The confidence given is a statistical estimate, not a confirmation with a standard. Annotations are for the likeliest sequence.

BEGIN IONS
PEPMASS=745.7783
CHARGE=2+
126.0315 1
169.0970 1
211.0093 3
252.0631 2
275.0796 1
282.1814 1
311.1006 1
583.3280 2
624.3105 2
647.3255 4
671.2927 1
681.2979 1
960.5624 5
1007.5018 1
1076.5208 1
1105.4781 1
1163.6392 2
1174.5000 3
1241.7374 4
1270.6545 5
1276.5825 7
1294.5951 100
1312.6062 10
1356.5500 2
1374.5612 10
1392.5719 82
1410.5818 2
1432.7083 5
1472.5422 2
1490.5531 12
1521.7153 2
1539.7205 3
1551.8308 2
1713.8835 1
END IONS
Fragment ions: 624.3105 y6; 1105.4781 y10; 1007.5018 y10-H3PO4; 1174.5000 y11-H3PO4; 1490.5531 precursor
Sequence: SMS(ph)RTGS(ph)FGSTGR, low, 40% or S(ph)MSRTGS(ph)FGSTGR, very low, 20% or SMS(ph)RT(ph)GSFGSTGR, very low, 15% or S(ph)MSRT(ph)GSFGSTGR, very low, 5%
The site of the modification is ambiguous.
Observed mass: 1489.542 Da

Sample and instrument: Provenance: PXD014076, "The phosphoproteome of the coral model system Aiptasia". Source organism: Exaiptasia diaphana. Conditions of this sample: material: whole anemones; extract: TiO2 phosphopeptide enrichment after high pH fractionation. Protein cleavage by trypsin. These are deconvoluted peaks, so an ion of higher charge, the precursor included, can appear at its 1+ m/z.